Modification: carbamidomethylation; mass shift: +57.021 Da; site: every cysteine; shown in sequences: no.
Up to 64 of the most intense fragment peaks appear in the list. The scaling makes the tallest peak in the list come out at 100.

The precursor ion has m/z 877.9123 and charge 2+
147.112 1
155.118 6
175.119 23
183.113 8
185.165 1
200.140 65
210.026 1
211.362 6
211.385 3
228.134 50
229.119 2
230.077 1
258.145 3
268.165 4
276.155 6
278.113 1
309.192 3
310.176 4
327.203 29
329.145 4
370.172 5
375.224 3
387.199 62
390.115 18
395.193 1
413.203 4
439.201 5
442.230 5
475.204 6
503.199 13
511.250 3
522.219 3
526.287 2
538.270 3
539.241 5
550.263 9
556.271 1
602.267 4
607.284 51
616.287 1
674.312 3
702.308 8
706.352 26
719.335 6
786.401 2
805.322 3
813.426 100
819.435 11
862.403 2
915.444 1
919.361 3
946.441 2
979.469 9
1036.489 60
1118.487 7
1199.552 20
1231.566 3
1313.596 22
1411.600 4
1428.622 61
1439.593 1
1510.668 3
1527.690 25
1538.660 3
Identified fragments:
- y1 +R, 175.119
- y3 +PD, 387.199
- y4 +Y, 550.263
- y5 +G, 607.284
- y6 +V, 706.352
- y7 +I, 819.435
- y8 +C, 979.469
- y9 +G, 1036.489
- y10 +Y, 1199.552
- y11 +N, 1313.596
- y12 +D, 1428.622
- y13 +V, 1527.690
- b2 +NL, 228.134
- b3 +V, 327.203
- b4 +D, 442.230
- b5 +N, 556.271
- b6 +Y, 719.335
- y3-NH3, 370.172
- y12-NH3, 1411.600
- y13-NH3, 1510.668
- b3-H2O, 309.192
- b3-NH3, 310.176
- b5-NH3, 539.241
- b6-NH3, 702.308
- b8-NH3, 919.361
- a2, 200.140
- int. DN, 230.077
- int. NY, 278.113
- int. VDN, 329.145
Rank 1: NLVDNYGCIVGYPDR (confidence 99%)
PTMs: only the fixed ones | Intensity explained: 71% | Cleavages seen: 12 of 14 | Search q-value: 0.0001 | Protein match: Slr1272 protein (slr1272, P74184)

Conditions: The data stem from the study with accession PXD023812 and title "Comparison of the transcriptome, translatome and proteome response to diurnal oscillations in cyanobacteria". The sample comes from Synechocystis sp. PCC 6803 substr. GT-I. Sample conditions: strain: PCC 6803 substrain GT-I; material: cells; medium: BG-11; setting: turbidostat photobioreactor, artificial day-night light regime, 7% CO2. Proteolytic enzyme: trypsin. Measured on Q Exactive HF (HCD).